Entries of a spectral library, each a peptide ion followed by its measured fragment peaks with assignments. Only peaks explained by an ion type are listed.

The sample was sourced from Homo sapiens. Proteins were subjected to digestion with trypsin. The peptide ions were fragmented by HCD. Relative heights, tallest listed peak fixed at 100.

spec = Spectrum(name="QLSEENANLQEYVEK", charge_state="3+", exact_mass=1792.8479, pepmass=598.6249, m_z=np.array([667.34, 778.37, 258.15, 538.29, 795.39, 276.16, 683.30, 375.23, 136.08, 569.26, 649.33, 755.33, 242.15, 147.11, 440.22, 129.10, 701.31, 217.08, 908.48, 214.16, 199.07, 224.14, 130.09, 754.34, 186.09, 225.12, 777.38, 869.37, 200.14, 183.11, 587.27, 241.08, 311.17, 312.16, 346.13, 868.38, 293.11, 421.17, 258.11, 235.15, 1022.52, 226.08, 458.23, 229.12, 392.18, 228.14, 1005.49, 328.12, 240.10, 374.17, 772.35, 265.12, 403.16, 299.17, 189.09, 263.14, 389.19, 244.09, 259.09, 201.12]), intensity=np.array([100, 70, 69, 66, 59, 55, 49, 46, 38, 35, 34, 34, 34, 33, 32, 31, 30, 30, 30, 26, 25, 25, 24, 22, 22, 22, 22, 21, 20, 20, 19, 19, 18, 17, 17, 17, 16, 16, 16, 15, 15, 15, 13, 13, 13, 12, 12, 11, 11, 11, 11, 11, 10, 10, 10, 9, 9, 8, 7, 7]), assignment=["y5+", "y6-NH3+", "y2-H2O+", "y4+", "y6+", "y2+", "b6-H2O+", "y3+", "imm. Y", "b5-H2O+", "y5-H2O+", "b7-NH3+", "b2+", "y1+", "b4-H2O+", "y1-H2O+", "b6+", "int(SE)", "y7+", "a2+", "int(SE-H2O)", "b2-H2O+", "y1-NH3+", "b7-H2O+", "int(NA)", "b2-NH3+", "y6-H2O+", "b8-NH3+", "int(NL-CO)", "int(LS-H2O)", "b5+", "int(EE-H2O)", "b3-H2O+", "b3-NH3+", "int(SEE)", "b8-H2O+", "int(EY)", "int(QEY)", "int(QE)", "int(YV-CO)", "y8+", "int(EN-H2O)", "b4+", "int(VE)", "int(EYV)", "int(NL)", "y8-NH3+", "int(SEE-H2O)", "int(QE-H2O)", "int(EYV-H2O)", "b7+", "int(EY-CO)", "int(QEY-H2O)", "int(ANL)", "int(SE-CO)", "int(YV)", "y6-H2O++", "int(EN)", "int(EE)", "int(LS)"])
Certainty: 99%